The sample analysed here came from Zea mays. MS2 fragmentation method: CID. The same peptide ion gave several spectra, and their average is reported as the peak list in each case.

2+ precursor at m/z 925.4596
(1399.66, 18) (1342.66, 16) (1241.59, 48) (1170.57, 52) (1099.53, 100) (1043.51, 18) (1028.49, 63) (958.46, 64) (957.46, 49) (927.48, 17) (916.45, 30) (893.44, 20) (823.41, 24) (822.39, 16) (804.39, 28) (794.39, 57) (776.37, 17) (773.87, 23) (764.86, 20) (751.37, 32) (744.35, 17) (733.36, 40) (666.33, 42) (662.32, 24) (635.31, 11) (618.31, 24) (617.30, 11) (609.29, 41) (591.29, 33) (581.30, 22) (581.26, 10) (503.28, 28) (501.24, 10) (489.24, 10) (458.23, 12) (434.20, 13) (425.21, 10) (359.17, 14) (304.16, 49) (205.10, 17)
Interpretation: GFVFGTAAAAYQYEGAVK - 99%
Chemical formula: C87H124N20O25
Monoisotopic mass: 1848.9046 Da
Bonds covered: 12 of 17
Order not fixed by the main ion series: G1-F2, E14-K18
Matched peaks: 503.28 y5, 666.33 y6, 794.39 y7, 957.46 y8, 1028.49 y9, 1099.53 y10, 1170.57 y11, 1241.59 y12, 1342.66 y13, 1399.66 y14, 773.87 y15^2, 823.41 y16^2, 205.10 b2, 304.16 b3, 609.29 b6, 751.37 b8, 822.39 b9, 893.44 b10, 776.37 y7-H2O, 764.86 y15-H2O^2, 591.29 b6-H2O, 662.32 b7-H2O, 733.36 b8-H2O, 804.39 b9-H2O, 581.30 a6, 916.45 p-H2O^2, 434.20 int. AAYQ